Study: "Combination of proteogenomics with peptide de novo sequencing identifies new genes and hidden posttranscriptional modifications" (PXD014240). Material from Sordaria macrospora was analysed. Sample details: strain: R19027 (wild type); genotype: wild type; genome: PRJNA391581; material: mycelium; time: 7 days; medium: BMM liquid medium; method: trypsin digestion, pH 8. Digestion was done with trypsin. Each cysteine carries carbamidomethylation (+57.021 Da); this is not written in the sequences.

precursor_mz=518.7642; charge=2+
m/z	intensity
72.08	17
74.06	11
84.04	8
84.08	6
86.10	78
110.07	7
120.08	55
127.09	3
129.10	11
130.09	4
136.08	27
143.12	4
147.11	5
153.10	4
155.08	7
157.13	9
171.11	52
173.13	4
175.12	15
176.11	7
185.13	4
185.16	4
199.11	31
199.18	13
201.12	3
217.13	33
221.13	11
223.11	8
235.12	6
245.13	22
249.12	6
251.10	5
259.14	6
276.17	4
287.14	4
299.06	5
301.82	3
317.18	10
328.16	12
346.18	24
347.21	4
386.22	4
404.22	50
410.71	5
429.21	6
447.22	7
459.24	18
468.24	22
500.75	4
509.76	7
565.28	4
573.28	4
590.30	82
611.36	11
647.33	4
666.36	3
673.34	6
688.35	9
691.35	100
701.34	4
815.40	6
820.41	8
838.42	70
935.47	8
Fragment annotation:
175.12	y1 +R
276.17	y2 +T
347.21	y3 +A
404.22	y4 +G
590.30	y5 +W
691.35	y6 +T
838.42	y7 +F
935.47	y8 +P
468.24	y8^2+
199.11	b2 +TP
346.18	b3 +F
447.22	b4 +T
259.14	y2-NH3
386.22	y4-H2O
573.28	y5-NH3
287.14	y5-NH3^2+
673.34	y6-H2O
820.41	y7-H2O
410.71	y7-H2O^2+
459.24	y8-H2O^2+
328.16	b3-H2O
429.21	b4-H2O
74.06	a1
171.11	a2
509.76	p-H2O^2+
217.13	internal-PF-CO
221.13	internal-FT-CO
245.13	internal-PF
249.12	internal-FT
120.08	Imm-F
Peptide call: TPFTWGATR
Match confidence: 0.99
Mods: none; Calculated mass: 1035.5138 Da; Error: +0.1 ppm; Bonds covered: 8 of 8; Protein: Beta-glucosidase cel3A (SMACR_04515, A0A8S8ZR20); Location: 610-618; Neutral mass: 1035.514 Da; Order not fixed by the main ion series: none